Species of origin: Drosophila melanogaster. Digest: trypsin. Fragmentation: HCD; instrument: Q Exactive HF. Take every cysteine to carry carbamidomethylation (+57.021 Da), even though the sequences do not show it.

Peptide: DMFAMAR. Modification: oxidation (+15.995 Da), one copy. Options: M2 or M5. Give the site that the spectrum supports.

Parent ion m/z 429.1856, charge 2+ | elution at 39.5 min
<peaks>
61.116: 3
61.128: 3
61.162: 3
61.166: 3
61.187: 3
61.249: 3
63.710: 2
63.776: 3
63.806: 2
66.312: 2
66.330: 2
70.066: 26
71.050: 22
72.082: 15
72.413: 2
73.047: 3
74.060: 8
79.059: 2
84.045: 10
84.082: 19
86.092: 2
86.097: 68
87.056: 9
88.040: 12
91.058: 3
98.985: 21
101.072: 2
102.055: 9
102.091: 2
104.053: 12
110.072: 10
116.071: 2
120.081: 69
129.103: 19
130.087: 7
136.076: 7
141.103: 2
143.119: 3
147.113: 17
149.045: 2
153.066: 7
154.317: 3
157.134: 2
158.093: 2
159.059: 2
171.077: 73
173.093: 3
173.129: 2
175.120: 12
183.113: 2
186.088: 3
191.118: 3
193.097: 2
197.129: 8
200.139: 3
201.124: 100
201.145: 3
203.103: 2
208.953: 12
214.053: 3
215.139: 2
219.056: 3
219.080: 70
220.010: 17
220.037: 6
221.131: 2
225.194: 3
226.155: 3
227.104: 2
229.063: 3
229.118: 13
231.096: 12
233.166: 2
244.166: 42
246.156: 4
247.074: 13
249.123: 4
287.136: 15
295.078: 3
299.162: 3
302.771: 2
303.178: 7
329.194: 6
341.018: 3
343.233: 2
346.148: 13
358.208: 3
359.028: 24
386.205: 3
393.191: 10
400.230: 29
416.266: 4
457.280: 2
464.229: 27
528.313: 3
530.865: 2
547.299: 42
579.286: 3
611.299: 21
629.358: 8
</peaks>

Putting the modification on M5 matches b2 at 247.074, y4 at 464.229 and y5 at 611.299; putting it on M2 does not. The modification lies on M5, hence DMFAM(+15.99)AR.

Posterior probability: 99%
Interpreted peaks: a2 (219.080), immonium F (120.081), y5-CH4SO (547.299), y4-CH4SO (400.230), y4 (464.229), y5 (611.299), b2 (247.074), a1 (88.040), y1 (175.120), immonium M (104.053), y3 (393.191), y3-CH4SO (329.194), y2 (246.156), b2-H2O (229.063), y1-NH3 (158.093)